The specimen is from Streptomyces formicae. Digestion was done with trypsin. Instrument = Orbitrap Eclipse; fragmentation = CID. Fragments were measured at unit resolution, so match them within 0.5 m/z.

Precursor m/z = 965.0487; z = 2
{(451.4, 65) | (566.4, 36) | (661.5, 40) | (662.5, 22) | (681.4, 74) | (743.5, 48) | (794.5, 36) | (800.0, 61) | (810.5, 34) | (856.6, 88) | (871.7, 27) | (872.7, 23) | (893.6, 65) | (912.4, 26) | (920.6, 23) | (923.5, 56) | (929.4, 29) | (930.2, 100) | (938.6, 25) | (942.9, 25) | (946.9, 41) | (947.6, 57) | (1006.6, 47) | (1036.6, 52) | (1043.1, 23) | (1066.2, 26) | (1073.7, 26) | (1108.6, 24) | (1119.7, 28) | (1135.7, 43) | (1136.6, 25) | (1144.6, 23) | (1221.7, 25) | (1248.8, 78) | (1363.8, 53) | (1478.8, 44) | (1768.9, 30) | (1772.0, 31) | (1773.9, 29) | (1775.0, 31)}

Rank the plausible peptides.
1) (tmtpro)-NFDLVILEDDK(tmtpro) (prob. 99%)

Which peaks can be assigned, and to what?
451.4 (y1), 566.4 (y2 or b2), 681.4 (y3 or b3), 794.5 (b4), 810.5 (y4), 893.6 (b5), 923.5 (y5), 1006.6 (b6), 1036.6 (y6), 1119.7 (b7), 1135.7 (y7), 1136.6 (y7 isotope), 1248.8 (y8), 1363.8 (y9), 1478.8 (b10)